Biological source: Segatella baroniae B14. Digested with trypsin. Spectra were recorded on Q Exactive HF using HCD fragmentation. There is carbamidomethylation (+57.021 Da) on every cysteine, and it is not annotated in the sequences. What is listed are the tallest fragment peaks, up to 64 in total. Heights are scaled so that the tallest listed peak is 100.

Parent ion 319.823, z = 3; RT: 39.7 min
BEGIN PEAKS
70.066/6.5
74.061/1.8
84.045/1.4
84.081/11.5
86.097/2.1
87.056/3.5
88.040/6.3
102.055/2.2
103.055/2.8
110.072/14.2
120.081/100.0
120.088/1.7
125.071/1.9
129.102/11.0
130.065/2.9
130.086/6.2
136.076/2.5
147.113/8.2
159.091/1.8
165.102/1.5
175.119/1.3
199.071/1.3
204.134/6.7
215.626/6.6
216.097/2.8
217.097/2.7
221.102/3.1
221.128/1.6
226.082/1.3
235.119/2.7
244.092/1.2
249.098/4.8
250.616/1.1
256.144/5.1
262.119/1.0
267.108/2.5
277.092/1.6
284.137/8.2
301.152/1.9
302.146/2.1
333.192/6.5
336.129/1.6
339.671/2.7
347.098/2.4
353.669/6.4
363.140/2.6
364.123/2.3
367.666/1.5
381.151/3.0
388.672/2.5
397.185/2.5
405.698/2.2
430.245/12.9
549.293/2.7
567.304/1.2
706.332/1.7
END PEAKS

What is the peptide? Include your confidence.
FNEHPWK, 0.99

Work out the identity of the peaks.
- 120.08: imm F
- 110.07: imm H
- 430.25: y3
- 84.08: imm K-NH3
- 129.10: y1-H2O
- 284.14: internal PW
- 147.11: y1
- 215.63: y3^2
- 70.07: imm P
- 333.19: y2
- 130.09: y1-NH3
- 256.14: internal PW-CO
- 249.10: internal EH-H2O
- 87.06: imm N
- 381.15: internal NEH
- 216.10: internal NE-CO
- 549.29: y4-H2O
- 235.12: internal HP
- 339.67: y5-H2O^2
- 363.14: internal NEH-H2O
- 267.11: internal EH
- 397.19: y6-NH3^2
- 102.06: imm E
- 405.70: y6^2
- 159.09: imm W
- 74.06: y1^2
- 84.05: imm E-H2O
- 226.08: internal NE-H2O
- 244.09: internal NE
- 567.30: y4
- 262.12: b2

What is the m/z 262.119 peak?
The annotation at m/z 262.119 is b2, which stands for the first 2 residues (FN), charge 1+.

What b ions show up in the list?
b2.